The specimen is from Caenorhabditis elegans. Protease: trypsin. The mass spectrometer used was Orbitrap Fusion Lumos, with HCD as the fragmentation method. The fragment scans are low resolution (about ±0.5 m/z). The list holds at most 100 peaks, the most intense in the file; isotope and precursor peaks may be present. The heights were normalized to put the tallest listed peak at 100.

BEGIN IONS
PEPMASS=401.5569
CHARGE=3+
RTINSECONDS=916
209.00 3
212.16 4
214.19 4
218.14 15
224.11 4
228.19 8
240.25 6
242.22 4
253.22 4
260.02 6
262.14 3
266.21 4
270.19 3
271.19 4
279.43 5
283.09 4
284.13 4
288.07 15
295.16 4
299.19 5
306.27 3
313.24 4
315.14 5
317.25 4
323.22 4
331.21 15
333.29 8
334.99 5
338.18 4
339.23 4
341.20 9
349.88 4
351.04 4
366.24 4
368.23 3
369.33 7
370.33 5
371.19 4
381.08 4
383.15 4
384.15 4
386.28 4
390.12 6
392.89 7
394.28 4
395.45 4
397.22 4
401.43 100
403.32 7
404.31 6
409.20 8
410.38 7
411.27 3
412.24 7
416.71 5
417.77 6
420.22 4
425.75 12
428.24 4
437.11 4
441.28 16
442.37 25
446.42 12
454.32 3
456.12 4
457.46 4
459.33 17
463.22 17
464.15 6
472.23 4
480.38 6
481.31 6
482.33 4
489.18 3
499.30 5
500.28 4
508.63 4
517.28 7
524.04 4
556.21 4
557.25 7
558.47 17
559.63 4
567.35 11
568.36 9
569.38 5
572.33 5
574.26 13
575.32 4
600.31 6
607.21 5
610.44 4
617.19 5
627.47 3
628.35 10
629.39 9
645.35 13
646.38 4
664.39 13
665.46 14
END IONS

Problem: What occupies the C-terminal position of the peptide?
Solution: Lysine (K)

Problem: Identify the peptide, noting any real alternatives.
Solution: KMGEQAVQLAK - 0.99

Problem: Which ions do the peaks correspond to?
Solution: y(2) 218.14, y(3) 331.21, y(4) 459.33, y(5) 558.47, y(9)^2+ 472.23, b(3) 317.25, b(5) 574.26, b(6) 645.35, b(6)^2+ 323.22, y(4)-18 441.28, b(3)-18 299.19, y(5) isotope 559.63, b(5) isotope 575.32, b(6) isotope 646.38

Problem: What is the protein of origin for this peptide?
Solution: Propionyl-CoA carboxylase alpha chain, mitochondrial (pcca-1, Q19842), residues 301 to 311.

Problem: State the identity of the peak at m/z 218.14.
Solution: The ion y(2) gives the peak at m/z 218.14; it corresponds to the last 2 residues (AK), charge 1+.

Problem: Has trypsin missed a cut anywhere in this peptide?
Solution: Number missed: 1, directly after K1.